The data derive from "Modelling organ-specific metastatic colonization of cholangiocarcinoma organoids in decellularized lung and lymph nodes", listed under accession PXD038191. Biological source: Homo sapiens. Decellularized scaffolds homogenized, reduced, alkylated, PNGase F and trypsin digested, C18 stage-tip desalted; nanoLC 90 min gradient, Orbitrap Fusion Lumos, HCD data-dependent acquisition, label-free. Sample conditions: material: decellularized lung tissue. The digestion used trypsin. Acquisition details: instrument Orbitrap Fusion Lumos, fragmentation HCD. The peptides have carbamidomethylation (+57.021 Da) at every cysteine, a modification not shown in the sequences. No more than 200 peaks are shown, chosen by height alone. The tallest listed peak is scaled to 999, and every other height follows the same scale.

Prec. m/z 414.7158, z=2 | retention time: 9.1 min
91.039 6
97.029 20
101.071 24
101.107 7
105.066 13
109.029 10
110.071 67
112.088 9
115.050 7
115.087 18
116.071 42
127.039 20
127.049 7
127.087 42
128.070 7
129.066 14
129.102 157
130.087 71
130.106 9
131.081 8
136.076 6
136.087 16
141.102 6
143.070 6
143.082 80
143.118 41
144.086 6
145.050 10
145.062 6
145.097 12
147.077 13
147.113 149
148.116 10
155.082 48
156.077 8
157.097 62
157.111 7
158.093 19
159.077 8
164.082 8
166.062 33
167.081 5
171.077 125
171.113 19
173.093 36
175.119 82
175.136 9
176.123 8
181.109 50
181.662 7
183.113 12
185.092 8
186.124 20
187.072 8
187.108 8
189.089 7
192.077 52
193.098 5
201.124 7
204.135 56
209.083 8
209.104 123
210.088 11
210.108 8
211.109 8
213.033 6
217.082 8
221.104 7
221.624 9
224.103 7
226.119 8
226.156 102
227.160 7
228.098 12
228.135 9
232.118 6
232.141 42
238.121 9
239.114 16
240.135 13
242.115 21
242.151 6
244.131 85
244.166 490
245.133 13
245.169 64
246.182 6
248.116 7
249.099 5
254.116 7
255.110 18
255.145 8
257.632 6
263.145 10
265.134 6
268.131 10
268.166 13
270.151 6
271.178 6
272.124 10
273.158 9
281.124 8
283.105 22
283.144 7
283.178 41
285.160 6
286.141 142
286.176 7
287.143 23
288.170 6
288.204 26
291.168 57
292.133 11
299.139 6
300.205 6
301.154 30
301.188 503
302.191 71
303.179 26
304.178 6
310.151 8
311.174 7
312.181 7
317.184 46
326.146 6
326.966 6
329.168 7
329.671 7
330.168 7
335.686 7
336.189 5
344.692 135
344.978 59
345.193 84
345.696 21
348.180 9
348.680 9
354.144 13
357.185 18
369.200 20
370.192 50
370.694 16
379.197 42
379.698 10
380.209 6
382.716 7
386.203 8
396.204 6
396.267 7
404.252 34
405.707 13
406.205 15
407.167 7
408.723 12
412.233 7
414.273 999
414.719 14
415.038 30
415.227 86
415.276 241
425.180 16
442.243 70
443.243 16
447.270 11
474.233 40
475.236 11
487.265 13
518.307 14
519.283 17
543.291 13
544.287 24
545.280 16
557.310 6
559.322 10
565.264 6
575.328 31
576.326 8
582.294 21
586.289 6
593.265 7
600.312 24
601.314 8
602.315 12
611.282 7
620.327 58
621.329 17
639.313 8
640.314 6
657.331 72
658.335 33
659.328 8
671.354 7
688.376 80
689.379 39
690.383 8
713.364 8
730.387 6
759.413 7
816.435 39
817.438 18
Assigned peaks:
147.11  y1
204.14  y2
291.17  y3
404.25  y4
519.28  y5
620.33  y6
379.20  y7++
209.10  b2
310.15  b3
425.18  b4
129.10  y1-H2O
130.09  y1-NH3
186.12  y2-H2O
187.11  y2-NH3
273.16  y3-H2O
602.32  y6-H2O
370.19  y7-H2O++
407.17  b4-H2O
181.11  a2
405.71  precursor-H2O++
406.21  precursor-NH3++
101.11  K immonium
110.07  H immonium
130.11  y1-H2O isotope
148.12  y1 isotope
210.11  b2 isotope
370.69  y7-H2O++ isotope
379.70  y7++ isotope
621.33  y6 isotope
Suggested sequence: AHTDLSGK, 99%
Monoisotopic mass: 827.4137 Da
Error: +4.0 ppm
Backbone bonds with an ion: 7 of 7
Taxon: Homo sapiens
Precursor neutral mass: 827.417 Da
Specificity: one end was not made by the enzyme
Residues whose order the peaks leave open: none